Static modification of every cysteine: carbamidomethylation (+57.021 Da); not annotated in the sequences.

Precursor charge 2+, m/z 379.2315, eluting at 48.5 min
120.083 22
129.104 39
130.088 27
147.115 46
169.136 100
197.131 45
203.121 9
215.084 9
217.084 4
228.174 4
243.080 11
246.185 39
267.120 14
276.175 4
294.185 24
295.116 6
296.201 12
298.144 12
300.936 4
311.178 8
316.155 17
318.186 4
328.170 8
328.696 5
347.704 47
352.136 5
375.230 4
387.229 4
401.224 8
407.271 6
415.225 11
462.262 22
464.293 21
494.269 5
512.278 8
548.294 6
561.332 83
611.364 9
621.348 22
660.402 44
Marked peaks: 129.104 -> y(1)-H2O, 130.088 -> y(1)-NH3, 147.115 -> y(1), 169.136 -> a(2), 197.131 -> b(2), 217.084 -> internal SE, 228.174 -> y(2)-H2O, 246.185 -> y(2), 296.201 -> b(3), 298.144 -> internal VSE-H2O, 316.155 -> internal VSE, 375.230 -> y(3), 415.225 -> internal VVSE, 462.262 -> y(4), 494.269 -> b(5)-H2O, 512.278 -> b(5), 561.332 -> y(5), 660.402 -> y(6)
Possible peptides:
* PVVSEVK, secure, 99%
Chemical formula: C34H60N8O11 | Cleavage: one end was not made by the enzyme | Residues the ladder does not order: none

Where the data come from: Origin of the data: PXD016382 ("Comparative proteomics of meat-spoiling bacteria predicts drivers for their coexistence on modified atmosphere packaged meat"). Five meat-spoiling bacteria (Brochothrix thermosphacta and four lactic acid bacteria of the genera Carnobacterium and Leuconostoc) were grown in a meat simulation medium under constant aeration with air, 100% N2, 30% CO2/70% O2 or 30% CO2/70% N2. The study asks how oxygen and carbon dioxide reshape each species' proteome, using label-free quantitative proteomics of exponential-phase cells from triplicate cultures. Recorded for this sample: material: bacterial cells; medium: meat simulation medium; time: exponential growth phase. Protein digestion was performed with trypsin. Acquired on Q Exactive HF-X with HCD.